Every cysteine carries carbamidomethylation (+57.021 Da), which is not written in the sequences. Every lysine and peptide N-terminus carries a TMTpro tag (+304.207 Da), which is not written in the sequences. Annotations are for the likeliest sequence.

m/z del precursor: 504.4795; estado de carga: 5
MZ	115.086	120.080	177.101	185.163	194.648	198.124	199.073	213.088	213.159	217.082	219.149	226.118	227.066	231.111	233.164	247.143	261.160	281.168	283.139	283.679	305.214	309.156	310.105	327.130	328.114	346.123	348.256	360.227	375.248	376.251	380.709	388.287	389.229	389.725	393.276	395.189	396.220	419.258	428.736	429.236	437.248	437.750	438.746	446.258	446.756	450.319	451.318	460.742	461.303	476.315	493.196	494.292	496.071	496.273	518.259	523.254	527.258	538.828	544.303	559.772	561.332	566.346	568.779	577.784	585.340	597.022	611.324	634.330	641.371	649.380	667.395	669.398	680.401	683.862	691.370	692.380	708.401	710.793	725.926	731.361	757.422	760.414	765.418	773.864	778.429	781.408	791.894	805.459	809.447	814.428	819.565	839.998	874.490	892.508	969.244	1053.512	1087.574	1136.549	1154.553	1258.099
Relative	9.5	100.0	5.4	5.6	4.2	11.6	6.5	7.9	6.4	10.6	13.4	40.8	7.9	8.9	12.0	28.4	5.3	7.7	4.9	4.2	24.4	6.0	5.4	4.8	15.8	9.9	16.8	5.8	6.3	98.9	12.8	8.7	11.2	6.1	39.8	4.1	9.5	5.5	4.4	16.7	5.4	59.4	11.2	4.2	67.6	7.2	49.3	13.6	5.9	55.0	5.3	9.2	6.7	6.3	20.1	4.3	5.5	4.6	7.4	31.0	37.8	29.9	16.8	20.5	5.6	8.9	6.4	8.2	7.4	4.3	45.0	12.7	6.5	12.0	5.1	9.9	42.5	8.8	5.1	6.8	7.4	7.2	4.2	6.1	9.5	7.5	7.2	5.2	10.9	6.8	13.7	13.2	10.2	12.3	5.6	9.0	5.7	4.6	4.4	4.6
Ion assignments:
451.318,y1+ +K
566.346,y2+ +D
283.679,y2++
667.395,y3+ +T
892.508,y5+ +PQ
446.756,y5++
376.251,b1+ +A
561.332,b3+ +QG
708.401,b4+ +F
809.447,b5+ +T
1053.512,b7+ +ED
1154.553,b8+ +T
649.380,y3-H2O+
778.429,y4-NH3+
389.229,y4-H2O++
874.490,y5-H2O+
437.750,y5-H2O++
494.292,y6-H2O++
544.303,b3-NH3+
691.370,b4-NH3+
1136.549,b8-H2O+
348.256,a1+
476.315,a2+
680.401,a4+
185.163,IV-CO internal
198.124,PQ-CO internal
199.073,DT-H2O internal
213.159,IV internal
217.082,DT internal
219.149,VF-CO internal
226.118,PQ internal
233.164,FL-CO internal
247.143,VF internal
261.160,FL internal
328.114,TED-H2O internal
346.123,TED internal
360.227,IVF internal
429.236,DTIV internal
493.196,FTED internal
120.080,F immonium
305.214,intact tag
Proposed sequence: AQGFTEDTIVFLPQTDK, probability 0.99
PTMs: only the fixed ones
Elemental formula: C102[13C]14H182N22[15N]4O35
Calculated monoisotopic mass: 2517.3612 Da
Explained intensity: 64%
Observed mass: 2517.361 Da
Order not shown by the fragments: Q2-G3, E6-D7, I9-L12, P13-Q14

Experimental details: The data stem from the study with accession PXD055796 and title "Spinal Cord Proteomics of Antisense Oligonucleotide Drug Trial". Sample species: Homo sapiens. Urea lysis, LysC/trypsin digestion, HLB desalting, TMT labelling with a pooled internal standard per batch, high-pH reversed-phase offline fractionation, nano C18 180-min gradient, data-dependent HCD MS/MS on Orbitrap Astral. Sample details: run type: fraction series; material: spinal cord tissue; extract: high-pH reversed-phase peptide fraction; fraction: 86. For digestion, trypsin was used. Mass spectrometer: Orbitrap Astral. Fragmentation method: HCD.